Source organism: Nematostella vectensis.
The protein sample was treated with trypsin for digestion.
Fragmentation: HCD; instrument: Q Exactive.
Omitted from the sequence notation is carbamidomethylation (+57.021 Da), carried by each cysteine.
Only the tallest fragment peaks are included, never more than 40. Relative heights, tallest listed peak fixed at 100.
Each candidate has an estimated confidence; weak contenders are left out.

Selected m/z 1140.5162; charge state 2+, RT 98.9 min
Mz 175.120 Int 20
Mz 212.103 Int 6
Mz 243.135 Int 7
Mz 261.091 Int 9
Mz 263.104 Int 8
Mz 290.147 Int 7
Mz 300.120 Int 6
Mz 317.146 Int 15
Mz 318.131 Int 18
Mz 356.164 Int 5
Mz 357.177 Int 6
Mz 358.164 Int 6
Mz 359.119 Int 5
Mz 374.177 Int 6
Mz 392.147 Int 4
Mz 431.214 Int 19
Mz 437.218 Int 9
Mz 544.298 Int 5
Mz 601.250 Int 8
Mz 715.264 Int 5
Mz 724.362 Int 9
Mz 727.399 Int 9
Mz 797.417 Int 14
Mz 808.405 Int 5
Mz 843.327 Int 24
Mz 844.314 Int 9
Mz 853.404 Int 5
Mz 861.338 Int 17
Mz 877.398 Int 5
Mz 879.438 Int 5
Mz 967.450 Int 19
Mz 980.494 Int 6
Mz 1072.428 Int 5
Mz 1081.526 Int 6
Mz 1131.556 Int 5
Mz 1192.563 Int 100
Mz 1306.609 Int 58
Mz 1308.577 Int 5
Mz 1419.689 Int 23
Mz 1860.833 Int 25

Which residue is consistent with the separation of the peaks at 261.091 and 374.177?
The gap comes to 113.086. The residue that fits is leucine or isoleucine (L/I), residue mass 113.084.

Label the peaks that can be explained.
175.120 y1 +R, 290.147 y2 +D, 437.218 y3 +F, 724.362 y6 +TSV, 853.404 y7 +E, 967.450 y9 +GG, 1192.563 y11 +PQ, 1306.609 y12 +N, 1419.689 y13 +I, 261.091 b2 +EM, 374.177 b3 +L, 861.338 b7, 356.164 b3-H2O, 715.264 b6-NH3, 843.327 b7-H2O, 844.314 b7-NH3, 212.103 internal NP, 243.135 internal LE, 263.104 internal FD, 300.120 internal ETS-H2O, 318.131 internal ETS, 357.177 internal NEI, 358.164 internal LED, 359.119 internal EDN

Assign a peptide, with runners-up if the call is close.
EMLEDNEINPQGGETSVFDR 0.99

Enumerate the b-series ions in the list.
b2, b3 and b7.